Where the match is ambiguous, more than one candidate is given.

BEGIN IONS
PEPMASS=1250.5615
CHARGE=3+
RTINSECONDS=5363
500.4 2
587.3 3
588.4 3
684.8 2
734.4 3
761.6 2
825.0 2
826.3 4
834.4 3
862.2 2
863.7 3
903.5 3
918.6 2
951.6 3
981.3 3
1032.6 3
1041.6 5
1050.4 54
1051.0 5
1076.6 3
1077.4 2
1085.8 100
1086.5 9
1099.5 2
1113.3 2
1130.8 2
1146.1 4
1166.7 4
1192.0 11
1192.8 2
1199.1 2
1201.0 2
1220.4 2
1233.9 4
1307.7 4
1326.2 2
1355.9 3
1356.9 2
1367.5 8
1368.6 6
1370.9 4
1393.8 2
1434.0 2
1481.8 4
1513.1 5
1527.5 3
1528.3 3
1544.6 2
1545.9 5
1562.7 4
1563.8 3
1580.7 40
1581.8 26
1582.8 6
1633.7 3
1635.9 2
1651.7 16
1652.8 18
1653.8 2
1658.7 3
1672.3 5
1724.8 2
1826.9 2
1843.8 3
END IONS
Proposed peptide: ESEAGEFDSSVTELVAPLSC[+57.0215]WTSTSESEFSPVER
Probability: 90%
Modified residues: carbamidomethylation on C20; Formula: C160H241N39O63S; Calculated mass: 3748.6574 Da; Error: +1.4 ppm; Share of listed intensity explained: 65%; Bond coverage: 9 of 33; From protein: LysM domain-containing protein (Tb05.45E22.300, Q57Z45); Precursor neutral mass: 3748.663 Da; Residues whose order the peaks leave open: E1-E13, P17-T24, S25-S27, P31-R34
Identified fragments: 500.4: y4 | 587.3: y5 | 734.4: y6 | 863.7: y7 | 1050.4: y18(2+) | 1085.8: y19(2+) | 1166.7: y10 | 1192.0: y21(2+) | 1481.8: b14 | 1562.7: b15-H2O | 1563.8: b15-H2O+i | 1580.7: b15 | 1581.8: b15+i | 1633.7: b16-H2O | 1651.7: b16 | 1652.8: b16+i

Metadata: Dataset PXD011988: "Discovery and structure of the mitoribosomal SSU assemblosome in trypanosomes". organism=Trypanosoma brucei brucei TREU927. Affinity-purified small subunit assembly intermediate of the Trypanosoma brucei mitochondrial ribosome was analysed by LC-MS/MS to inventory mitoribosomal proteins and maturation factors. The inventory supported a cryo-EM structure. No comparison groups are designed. Experimental condition: strain: TREU927; material: affinity-purified mitoribosomal small subunit assembly intermediate. The digest was prepared with trypsin. What were the spectra measured on? LTQ Orbitrap Elite. Fragment masses are of low resolution, good to about 0.5 m/z.